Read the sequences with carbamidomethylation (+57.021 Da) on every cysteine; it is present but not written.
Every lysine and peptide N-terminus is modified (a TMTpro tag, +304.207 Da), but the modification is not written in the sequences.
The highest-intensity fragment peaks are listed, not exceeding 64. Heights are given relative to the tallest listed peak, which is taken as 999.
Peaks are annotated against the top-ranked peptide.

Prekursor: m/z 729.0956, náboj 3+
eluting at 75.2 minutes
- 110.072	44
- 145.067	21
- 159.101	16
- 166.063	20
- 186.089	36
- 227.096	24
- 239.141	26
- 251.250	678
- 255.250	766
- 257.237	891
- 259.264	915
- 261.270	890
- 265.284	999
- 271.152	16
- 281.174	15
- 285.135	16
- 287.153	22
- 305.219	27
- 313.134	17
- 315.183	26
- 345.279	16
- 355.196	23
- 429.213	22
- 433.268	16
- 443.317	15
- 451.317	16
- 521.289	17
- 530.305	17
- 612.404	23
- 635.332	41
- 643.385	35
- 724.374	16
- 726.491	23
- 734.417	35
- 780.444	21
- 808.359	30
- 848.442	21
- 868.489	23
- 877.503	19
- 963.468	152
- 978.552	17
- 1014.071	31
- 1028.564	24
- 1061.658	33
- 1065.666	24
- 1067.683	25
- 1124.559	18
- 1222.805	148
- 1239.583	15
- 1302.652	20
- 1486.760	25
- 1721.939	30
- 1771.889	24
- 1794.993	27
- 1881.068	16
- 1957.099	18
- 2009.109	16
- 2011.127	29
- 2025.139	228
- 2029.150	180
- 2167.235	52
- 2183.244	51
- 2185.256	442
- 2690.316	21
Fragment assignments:
- y1, 451.32
- b2, 521.29
- b3, 635.33
- b5, 848.44
- b6, 963.47
- y5, 1222.81
- b9, 1302.65
- prec, 2185.26
Candidate: SENVNDPELKK (90%)
Mods: only the fixed ones; Elemental formula: C77[13C]21H164N18[15N]6O30; Mass error: +3.6 ppm; Backbone bonds with an ion: 6 of 10

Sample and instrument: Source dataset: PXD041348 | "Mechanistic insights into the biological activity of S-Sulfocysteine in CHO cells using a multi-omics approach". Sampled organism(s): Cricetulus griseus. The sample: run type: fraction series; strain: CHO-K1 GS; material: cells; extract: tryptic peptides, high pH reversed-phase fraction; fraction: fraction 2. Protein digestion was performed with trypsin. Which instrument? timsTOF Pro.